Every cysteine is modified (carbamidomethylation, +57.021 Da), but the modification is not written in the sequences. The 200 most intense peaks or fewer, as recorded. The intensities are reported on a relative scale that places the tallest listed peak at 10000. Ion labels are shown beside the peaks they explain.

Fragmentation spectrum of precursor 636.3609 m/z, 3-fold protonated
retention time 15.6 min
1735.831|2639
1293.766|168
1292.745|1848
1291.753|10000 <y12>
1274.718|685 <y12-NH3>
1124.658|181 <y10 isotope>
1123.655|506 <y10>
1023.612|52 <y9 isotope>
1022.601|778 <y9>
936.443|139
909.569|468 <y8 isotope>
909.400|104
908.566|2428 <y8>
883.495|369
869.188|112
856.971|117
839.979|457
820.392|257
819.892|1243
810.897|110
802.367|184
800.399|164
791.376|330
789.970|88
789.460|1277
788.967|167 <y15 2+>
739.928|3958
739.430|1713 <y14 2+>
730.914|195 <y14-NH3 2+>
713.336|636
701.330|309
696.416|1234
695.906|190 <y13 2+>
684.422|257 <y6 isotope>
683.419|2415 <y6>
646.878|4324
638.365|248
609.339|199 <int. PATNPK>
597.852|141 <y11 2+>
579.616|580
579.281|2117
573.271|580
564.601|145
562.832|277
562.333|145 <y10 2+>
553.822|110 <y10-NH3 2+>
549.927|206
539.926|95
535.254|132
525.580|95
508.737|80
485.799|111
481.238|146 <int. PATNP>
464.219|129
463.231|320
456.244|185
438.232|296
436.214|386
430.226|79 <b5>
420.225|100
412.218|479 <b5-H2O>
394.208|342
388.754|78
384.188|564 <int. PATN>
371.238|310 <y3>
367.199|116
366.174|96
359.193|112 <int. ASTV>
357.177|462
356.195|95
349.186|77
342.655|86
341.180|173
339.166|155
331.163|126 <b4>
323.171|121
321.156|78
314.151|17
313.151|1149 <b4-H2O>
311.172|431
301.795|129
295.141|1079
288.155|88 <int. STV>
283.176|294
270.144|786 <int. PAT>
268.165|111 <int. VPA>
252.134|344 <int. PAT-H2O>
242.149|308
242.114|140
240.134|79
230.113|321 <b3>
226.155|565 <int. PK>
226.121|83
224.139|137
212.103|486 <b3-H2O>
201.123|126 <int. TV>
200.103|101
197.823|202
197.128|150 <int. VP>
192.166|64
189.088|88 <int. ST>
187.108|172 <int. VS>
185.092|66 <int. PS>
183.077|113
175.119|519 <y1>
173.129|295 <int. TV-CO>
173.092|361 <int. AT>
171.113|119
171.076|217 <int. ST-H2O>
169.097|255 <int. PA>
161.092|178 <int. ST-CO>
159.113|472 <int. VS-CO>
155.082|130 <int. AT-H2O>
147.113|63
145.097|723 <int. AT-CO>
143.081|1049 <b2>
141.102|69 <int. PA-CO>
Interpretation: AASTVSVPATNPKPSKPVR, secure
Theoretical neutral mass: 1906.0636 Da
Error: -1.4 ppm
Explained intensity: 50%
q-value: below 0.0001
Protein: Oxysterol-binding protein (SMACR_06422, A0A8S8ZH84)
Taxon: Sordaria macrospora
Measured neutral mass: 1906.061 Da

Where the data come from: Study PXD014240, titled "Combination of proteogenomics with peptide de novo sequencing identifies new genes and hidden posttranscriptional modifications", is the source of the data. The sample comes from Sordaria macrospora. Experimental condition: strain: R19027 (wild type); genotype: wild type; genome: PRJNA391581; material: mycelium; time: 7 days; medium: BMM liquid medium; method: trypsin digestion, pH 8. Protein digestion was performed with trypsin.